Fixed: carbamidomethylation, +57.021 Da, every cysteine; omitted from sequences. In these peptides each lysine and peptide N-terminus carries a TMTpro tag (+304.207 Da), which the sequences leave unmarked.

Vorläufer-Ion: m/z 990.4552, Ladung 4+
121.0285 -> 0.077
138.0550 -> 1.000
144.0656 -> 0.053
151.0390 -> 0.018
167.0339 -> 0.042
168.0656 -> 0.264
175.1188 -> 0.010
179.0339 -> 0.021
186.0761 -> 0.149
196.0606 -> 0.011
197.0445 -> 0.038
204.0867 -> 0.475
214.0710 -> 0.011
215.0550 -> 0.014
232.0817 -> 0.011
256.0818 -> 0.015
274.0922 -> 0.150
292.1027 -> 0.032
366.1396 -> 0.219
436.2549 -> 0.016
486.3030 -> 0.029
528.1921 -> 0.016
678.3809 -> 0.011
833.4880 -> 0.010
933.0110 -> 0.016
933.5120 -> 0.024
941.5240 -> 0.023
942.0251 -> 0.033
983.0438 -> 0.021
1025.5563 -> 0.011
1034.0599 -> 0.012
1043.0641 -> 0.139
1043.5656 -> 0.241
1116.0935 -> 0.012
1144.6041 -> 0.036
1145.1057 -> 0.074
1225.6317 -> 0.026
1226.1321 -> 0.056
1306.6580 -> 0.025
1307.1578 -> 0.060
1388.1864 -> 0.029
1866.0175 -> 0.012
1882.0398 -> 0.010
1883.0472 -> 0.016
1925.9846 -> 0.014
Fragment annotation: 175.12 -> y1+ +R; 486.30 -> y4+ +PTL; 833.49 -> y7+ +SFL; 436.25 -> b1+ +M; 678.38 -> b3+ +IE; 138.06 -> oxonium HexNAc fragment; 144.07 -> oxonium HexNAc fragment; 168.07 -> oxonium HexNAc-2H2O; 186.08 -> oxonium HexNAc-H2O; 204.09 -> oxonium HexNAc; 366.14 -> oxonium HexHexNAc; 528.19 -> oxonium Hex2HexNAc; 941.52 -> Y0++; 1043.06 -> Y1++; 1116.09 -> Y1+Fuc++; 1144.60 -> Y2++; 1225.63 -> Y3++; 1306.66 -> Y4++; 1882.04 -> Y0+; 942.03 -> Y0++ 13C; 1043.57 -> Y1++ 13C; 1145.11 -> Y2++ 13C; 1226.13 -> Y3++ 13C; 1307.16 -> Y4++ 13C; 1883.05 -> Y0+ 13C
Peptide: MIENGSLSFLPTLR, glycosylated (about 2077 Da of glycan, composition uncertain)
Conf.: 0.90

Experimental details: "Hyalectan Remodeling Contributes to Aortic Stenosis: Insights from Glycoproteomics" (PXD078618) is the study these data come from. Organism: Homo sapiens. The sample: material: aortic valve leaflet; extract: guanidine HCl extract, glycopeptide enriched (HILIC-Z); multiplexed groups: control valve, noncalcified and calcified regions of diseased valve, pooled reference. Enzyme: trypsin. Acquisition: HCD on Orbitrap Ascend.